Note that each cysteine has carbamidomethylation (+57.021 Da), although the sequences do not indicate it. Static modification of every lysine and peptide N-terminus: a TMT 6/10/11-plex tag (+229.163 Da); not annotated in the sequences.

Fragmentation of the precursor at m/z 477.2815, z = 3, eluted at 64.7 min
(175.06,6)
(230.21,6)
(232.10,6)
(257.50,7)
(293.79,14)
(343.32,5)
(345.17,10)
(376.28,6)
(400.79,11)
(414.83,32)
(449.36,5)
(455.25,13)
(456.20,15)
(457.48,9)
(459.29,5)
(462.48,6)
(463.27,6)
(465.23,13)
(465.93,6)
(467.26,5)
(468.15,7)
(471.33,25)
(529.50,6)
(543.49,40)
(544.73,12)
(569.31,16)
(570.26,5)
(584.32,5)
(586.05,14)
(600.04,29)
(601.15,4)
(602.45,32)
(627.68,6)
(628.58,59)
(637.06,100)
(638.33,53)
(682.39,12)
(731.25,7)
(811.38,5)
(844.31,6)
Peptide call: ISRLEEQLGR
Assignment confidence: 99%
PTMs: only the fixed ones; Precursor error: -1.7 ppm; Matched intensity: 54%; Bonds covered: 7 of 9; Organism: Mus musculus; Measured neutral mass: 1428.823 Da
Identified fragments: y1 = 175.06, y2 = 232.10, b3++ = 293.79, b1 = 343.32, y3 = 345.17, b5++ = 414.83, y4-H2O = 455.25, y4-NH3 = 456.20, prec-H2O+++ = 471.33, b7++ = 543.49, b3-NH3 = 569.31, b3-NH3 M+1 = 570.26, y5-H2O = 584.32, b8++ = 600.04, y5 = 602.45, b9++ = 628.58, b4-NH3 = 682.39, y6 = 731.25, y7 = 844.31

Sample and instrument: Sample origin: Mus musculus. Conditions of this sample: strain: C57BL/6J background; material: hippocampus; time: postnatal day 20; extract: total proteome (phospho-enrichment flow-through), high-pH reversed-phase fraction; tmt mix: 5 control and 5 Ndr1/2 double knockout hippocampi; fraction: high-pH fraction 4. For digestion, trypsin was used. For these measurements the instrument was Orbitrap Eclipse and fragmentation was done by CID. The fragment scans are low resolution (about ±0.5 m/z).